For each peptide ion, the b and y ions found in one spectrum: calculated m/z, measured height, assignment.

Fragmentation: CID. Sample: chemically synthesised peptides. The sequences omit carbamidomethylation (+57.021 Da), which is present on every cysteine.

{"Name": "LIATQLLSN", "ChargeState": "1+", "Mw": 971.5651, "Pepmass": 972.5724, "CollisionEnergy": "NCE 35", "mz": [859.488,840.519,753.487,746.404,675.367,640.403,574.320,527.319,446.261], "y": [30,810,1000,180,100,920,40,290,10], "label": ["y8","b8","b7","y7","y6","b6","y5","b5","y4"]}

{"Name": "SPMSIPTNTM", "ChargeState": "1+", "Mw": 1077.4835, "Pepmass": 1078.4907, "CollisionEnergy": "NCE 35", "mz": [929.440,894.406,828.392,763.365,714.349,676.333,563.249,516.249,365.149], "y": [60,40,30,20,10,40,1000,40,10], "label": ["b9","y8","b8","y7","b7","y6","y5","b5","y3"]}

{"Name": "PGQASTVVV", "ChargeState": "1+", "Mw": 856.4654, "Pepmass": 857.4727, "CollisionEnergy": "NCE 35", "mz": [740.394,641.325,542.257,441.209,354.177,283.140], "y": [1000,590,80,160,220,180], "label": ["b8","b7","b6","b5","b4","b3"]}

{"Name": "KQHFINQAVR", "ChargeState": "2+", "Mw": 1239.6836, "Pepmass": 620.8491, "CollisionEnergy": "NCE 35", "mz": [1112.596,1066.579,984.537,967.511,896.474,847.478,768.415,700.410,654.372,587.326,556.802,541.288,533.793,492.772,484.259,473.283,394.220,345.224,274.187,257.161], "y": [79,132,1000,26,39,710,26,487,92,382,237,118,39,697,26,79,105,66,26,132], "label": ["y9","b9","y8","b8","b7","y7","b6","y6","b5","y5","y9++","b4","b9++","y8++","b8++","y4","b3","y3","y2","b2"]}

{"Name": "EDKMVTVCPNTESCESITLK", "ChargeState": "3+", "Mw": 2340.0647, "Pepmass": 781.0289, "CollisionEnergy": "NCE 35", "mz": [1378.652,1167.556,1106.518,1097.987,1066.509,1060.480,1049.005,1041.445,990.921,984.957,963.427,937.466,934.379,919.437,890.863,869.903,850.434,819.379,803.397,769.845,746.326,704.328,702.810,690.403,641.303,638.289,603.281,584.282,561.361,533.758,530.744,504.212,482.217,474.329,469.237,425.721,402.202,361.245,260.197], "y": [60,30,10,50,70,20,50,70,20,40,180,160,30,30,30,180,50,50,220,1000,90,90,80,610,20,30,160,40,40,20,70,40,50,30,40,30,10,40,20], "label": ["y12","y10","y19++","b19++","y9","b9","y18++","b18++","b17++","y17++","b8","y8","b16++","y16++","b15++","y15++","y7","y14++","b7","y13++","b13++","b6","b12++","y6","y11++","b11++","b5","y10++","y5","y9++","b9++","b4","b8++","y4","y8++","y7++","b7++","y3","y2"]}

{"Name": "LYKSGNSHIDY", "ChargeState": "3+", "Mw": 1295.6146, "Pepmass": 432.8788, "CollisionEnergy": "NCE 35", "mz": [892.380,887.437,663.346,634.283,592.273,558.278,549.303,510.741,500.764,492.282,444.222,410.192,405.250,375.693,374.667,332.177,297.108,277.155,182.081], "y": [40,20,10,20,900,1000,60,760,140,30,110,70,50,20,50,30,130,90,300], "label": ["y8","b8","b6","y5","y10++","b10++","b5","y9++","b9++","b4","b8++","y3","b3","b7++","y6++","b6++","y2","b2","y1"]}

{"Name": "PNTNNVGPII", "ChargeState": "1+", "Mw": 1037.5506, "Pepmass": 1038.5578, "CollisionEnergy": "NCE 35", "mz": [941.505,907.463,827.462,794.379,697.326,640.305,612.372,541.237,498.329,427.194,399.260,342.239,313.151], "y": [67,920,67,40,93,1000,320,280,27,93,27,27,67], "label": ["y9","b9","y8","b8","b7","b6","y6","b5","y5","b4","y4","y3","b3"]}